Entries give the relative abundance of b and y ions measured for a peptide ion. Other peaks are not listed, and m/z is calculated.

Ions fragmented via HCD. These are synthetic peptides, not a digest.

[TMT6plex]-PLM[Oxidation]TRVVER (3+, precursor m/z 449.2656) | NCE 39
175.119 1000 "y1"
251.653 10 "y4^2"
304.162 130 "y2"
327.223 40 "b1"
329.703 340 "y5^2"
380.227 200 "y6^2"
403.230 380 "y3"
422.749 110 "b5^2"
440.307 590 "b2"
453.745 10 "y7^2"
472.283 50 "b6^2"
502.298 460 "y4"
510.287 20 "y8^2"
521.818 60 "b7^2"
586.339 80 "b8^2"
587.342 100 "b3"

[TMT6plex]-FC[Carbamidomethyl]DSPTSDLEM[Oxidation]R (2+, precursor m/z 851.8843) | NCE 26
175.119 100 "y1"
322.154 190 "y2"
377.239 140 "b1"
451.197 10 "y3"
537.269 50 "b2"
564.281 370 "y4"
652.296 1000 "b3"
679.308 10 "y5"
739.328 160 "b4"
836.381 10 "b5"
937.429 50 "b6"
964.440 80 "y8"
1024.461 30 "b7"
1051.472 500 "y9"
1139.488 600 "b8"
1166.499 30 "y10"
1252.572 70 "b9"
1326.530 60 "y11"
1381.614 260 "b10"
1528.650 40 "b11"

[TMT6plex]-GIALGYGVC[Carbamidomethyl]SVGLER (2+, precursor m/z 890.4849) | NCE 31
175.119 680 "y1"
287.192 520 "b1"
304.162 70 "y2"
400.276 910 "b2"
417.246 30 "y3"
471.313 1000 "b3"
474.267 220 "y4"
573.336 80 "y5"
584.397 740 "b4"
641.418 400 "b5"
660.367 110 "y6"
804.482 300 "b6"
820.398 160 "y7"
861.503 320 "b7"
919.467 60 "y8"
960.572 270 "b8"
976.488 320 "y9"
1120.602 90 "b9"
1139.551 110 "y10"
1196.573 410 "y11"
1207.634 80 "b10"
1306.703 60 "b11"
1309.657 170 "y12"
1363.724 50 "b12"
1380.694 220 "y13"
1493.778 30 "y14"
1605.851 30 "b14"